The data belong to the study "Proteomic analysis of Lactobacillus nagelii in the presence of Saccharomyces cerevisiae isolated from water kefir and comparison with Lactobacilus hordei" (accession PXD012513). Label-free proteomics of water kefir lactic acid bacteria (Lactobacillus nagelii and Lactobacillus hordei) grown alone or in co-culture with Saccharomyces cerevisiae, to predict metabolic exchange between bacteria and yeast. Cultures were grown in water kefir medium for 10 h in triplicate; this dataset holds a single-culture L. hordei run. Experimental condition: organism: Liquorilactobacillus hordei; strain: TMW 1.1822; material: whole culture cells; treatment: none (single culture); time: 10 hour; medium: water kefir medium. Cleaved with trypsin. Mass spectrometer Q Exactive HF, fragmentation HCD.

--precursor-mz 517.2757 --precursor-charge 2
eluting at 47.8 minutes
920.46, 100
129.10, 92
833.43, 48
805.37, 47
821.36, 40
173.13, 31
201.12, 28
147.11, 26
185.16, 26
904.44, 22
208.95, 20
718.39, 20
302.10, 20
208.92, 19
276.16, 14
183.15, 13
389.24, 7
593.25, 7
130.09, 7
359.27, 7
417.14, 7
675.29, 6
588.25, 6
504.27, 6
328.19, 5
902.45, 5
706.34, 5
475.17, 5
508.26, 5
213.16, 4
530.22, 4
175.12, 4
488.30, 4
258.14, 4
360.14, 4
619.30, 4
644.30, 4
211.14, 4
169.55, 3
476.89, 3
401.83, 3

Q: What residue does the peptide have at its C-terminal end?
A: Lysine (K)

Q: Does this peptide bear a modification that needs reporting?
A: No.

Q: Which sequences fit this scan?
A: ISDTEELVK
P(correct): 99%

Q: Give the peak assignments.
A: 129.10 [y1-H2O], 130.09 [y1-NH3], 147.11 [y1], 173.13 [a2], 185.16 [internal-LV-CO], 201.12 [b2], 213.16 [internal-LV], 359.27 [y3], 360.14 [internal-TEE], 475.17 [internal-DTEE], 488.30 [y4], 675.29 [b6], 718.39 [y6], 833.43 [y7], 902.45 [y8-H2O], 920.46 [y8]
Looks chimeric with: KVWDDIEK [z=2] - 276.16 [y2], 389.24 [y3], 504.27 [y4], 644.30 [b5], 805.37 [y6], 904.44 [y7]